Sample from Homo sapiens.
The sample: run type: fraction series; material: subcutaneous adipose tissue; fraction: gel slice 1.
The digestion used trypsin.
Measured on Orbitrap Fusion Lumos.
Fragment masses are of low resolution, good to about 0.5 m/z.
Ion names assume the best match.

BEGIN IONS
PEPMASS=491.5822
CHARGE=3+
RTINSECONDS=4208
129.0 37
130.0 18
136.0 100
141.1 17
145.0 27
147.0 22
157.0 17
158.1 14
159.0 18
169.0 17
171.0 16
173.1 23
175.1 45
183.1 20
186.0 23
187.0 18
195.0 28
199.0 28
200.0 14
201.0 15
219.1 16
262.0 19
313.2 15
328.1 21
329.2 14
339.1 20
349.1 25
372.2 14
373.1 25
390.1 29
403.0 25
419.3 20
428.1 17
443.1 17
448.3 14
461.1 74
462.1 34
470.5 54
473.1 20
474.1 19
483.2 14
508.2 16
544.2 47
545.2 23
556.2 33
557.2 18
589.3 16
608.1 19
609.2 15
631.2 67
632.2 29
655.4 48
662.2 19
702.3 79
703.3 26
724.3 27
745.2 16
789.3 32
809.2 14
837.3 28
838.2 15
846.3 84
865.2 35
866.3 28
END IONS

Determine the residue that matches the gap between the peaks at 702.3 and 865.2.
Observed 162.9, residue mass 163.1, matched to tyrosine (Y).

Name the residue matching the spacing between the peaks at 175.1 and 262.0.
The distance between the peaks is 86.9, which fits the residue mass of serine (S), 87.0.

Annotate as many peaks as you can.
y1 (175.1) | y2 (262.0) | y3 (390.1) | y4 (461.1) | y5 (608.1) | b3 (403.0) | b5 (631.2) | b6 (702.3) | b7 (865.2) | y1-H2O (157.0) | y4-H2O (443.1) | a2 (219.1) | immonium Y (136.0) | b5 isotope (632.2) | b6 isotope (703.3)

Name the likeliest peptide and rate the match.
VFRIDAYM[Oxidation]AQSR
Posterior probability: 99%

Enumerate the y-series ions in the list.
y1, y2, y3, y4 and y5.